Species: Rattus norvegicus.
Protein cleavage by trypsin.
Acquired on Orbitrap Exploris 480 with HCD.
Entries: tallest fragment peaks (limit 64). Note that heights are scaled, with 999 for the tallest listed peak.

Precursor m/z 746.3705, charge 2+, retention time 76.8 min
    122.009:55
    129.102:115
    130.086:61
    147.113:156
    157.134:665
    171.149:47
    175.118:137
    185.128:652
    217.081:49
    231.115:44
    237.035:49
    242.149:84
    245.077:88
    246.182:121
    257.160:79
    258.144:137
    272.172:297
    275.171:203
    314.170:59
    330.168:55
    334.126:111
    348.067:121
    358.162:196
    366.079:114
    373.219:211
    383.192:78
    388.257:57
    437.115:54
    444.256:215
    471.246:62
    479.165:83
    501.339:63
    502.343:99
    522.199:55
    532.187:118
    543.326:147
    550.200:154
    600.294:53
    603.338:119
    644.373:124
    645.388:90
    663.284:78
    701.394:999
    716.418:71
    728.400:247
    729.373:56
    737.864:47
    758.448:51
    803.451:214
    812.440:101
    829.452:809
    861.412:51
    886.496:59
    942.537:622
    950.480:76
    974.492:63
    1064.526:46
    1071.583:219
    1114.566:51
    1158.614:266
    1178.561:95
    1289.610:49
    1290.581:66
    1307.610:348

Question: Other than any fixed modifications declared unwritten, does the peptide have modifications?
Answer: Yes, it bears methylthio (MMTS) blocking on C3.

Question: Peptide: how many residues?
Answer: Peptide length = 14 residues.

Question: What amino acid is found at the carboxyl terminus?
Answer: Arginine [R].

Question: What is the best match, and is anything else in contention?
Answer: ALC(mmts)SELQGTVATPR - 0.99

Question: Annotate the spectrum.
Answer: 175.118: y1, 272.172: y2, 373.219: y3, 444.256: y4, 543.326: y5, 644.373: y6, 701.394: y7, 829.452: y8, 942.537: y9, 1071.583: y10, 1158.614: y11, 1307.610: y12, 185.128: b2, 334.126: b3, 550.200: b5, 663.284: b6, 1290.581: y12-NH3, 532.187: b5-H2O, 157.134: a2, 217.081: internal-SE, 237.035: internal-C(mmts)S, 242.149: internal-LQ, 258.144: internal-GTV, 330.168: internal-SEL, 348.067: internal-C(mmts)SE-H2O, 366.079: internal-C(mmts)SE, 479.165: internal-LC(mmts)SE